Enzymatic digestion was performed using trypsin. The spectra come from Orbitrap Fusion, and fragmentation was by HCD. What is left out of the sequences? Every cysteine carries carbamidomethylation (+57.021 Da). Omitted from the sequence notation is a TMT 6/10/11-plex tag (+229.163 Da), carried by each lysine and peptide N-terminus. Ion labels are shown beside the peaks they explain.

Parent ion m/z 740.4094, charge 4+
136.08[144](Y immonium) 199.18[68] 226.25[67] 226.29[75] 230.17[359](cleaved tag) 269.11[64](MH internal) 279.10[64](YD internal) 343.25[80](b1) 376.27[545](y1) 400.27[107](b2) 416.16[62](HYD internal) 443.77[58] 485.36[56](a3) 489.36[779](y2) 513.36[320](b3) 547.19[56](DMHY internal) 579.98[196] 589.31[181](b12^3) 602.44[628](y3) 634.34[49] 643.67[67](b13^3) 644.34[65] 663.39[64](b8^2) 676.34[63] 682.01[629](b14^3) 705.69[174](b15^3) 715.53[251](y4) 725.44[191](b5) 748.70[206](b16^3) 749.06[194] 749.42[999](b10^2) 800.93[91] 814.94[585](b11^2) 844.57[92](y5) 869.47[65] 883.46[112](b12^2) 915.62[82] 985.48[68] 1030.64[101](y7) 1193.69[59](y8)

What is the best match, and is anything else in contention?
LGLPDENKGDMHYDAEIILK (almost certain)

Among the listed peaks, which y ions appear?
y1, y2, y3, y4, y5, y7 and y8.